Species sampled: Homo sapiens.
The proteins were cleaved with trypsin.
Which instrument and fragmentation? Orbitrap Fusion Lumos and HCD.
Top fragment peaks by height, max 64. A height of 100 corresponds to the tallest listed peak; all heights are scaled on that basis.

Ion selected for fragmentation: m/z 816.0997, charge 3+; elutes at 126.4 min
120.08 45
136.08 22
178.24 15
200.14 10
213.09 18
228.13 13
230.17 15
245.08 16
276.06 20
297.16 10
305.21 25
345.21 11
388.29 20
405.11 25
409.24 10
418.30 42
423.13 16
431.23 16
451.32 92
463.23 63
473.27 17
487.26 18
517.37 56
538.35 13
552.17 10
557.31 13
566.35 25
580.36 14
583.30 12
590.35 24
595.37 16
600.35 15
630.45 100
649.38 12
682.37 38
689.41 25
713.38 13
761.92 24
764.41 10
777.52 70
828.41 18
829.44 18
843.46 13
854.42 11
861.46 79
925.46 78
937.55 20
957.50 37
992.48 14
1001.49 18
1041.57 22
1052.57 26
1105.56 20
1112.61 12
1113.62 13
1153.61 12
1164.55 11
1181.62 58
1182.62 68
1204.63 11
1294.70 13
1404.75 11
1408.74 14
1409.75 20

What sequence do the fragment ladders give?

Precursor m/z 816.0997 at 3+ works out to 2445.277 Da neutral mass.

y ladder (C-terminus first), start = water + proton (19.018):
y1 451.32: +432.30 = K(+304.21)
y2 566.35: +115.03 = D
y3 713.38: +147.03 = M(+15.99)
y4 828.41: +115.03 = D
y5 925.46: +97.05 = P
Beyond the last y ion, up to the whole peptide (MH+): 1520.82 = an unassigned stretch

b series, N-terminal residue first, counted from a proton (1.007):
b1 418.30: +417.29 = L/I with the terminal +304.21
b2 517.37: +99.07 = V
b3 630.45: +113.08 = L/I
b4 777.52: +147.07 = F
b5 937.55: +160.03 = C(+57.02)
b6 1052.57: +115.02 = D
b7 1181.62: +129.05 = E
b8 1294.70: +113.08 = L/I
b9 1408.74: +114.04 = N

Between the cleavages of b 1408.74 and y 925.46, by the precursor mass: 113.09 = L/I

The spectrum matches (+304.21)-LVLFC(+57.02)DEINLPDM(+15.99)DK(+304.21), whose calculated mass is 2445.278 Da. The ladders do not distinguish L from I.

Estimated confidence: 99%
Identified fragments:
* 630.45 = b3
* 451.32 = y1
* 861.46 = y5-CH4SO
* 925.46 = y5
* 777.52 = b4
* 1182.62 = b7+i
* 463.23 = y5(2+)
* 1181.62 = b7
* 517.37 = b2
* 120.08 = Imm-F
* 418.30 = b1
* 1052.57 = b6
* 305.21 = whole tag
* 566.35 = y2
* 405.11 = internal-C(+57.02)DE
* 276.06 = internal-C(+57.02)D
* 1409.75 = b9+i
* 937.55 = b5
* 828.41 = y4
* 213.09 = internal-PD
* 245.08 = internal-DE
* 431.23 = y5-CH4SO(2+)
* 423.13 = internal-FC(+57.02)D
* 1408.74 = b9
* 713.38 = y3
* 228.13 = internal-IN
* 1294.70 = b8
* 649.38 = y3-CH4SO
* 764.41 = y4-CH4SO
* 552.17 = internal-FC(+57.02)DE
* 200.14 = internal-IN-CO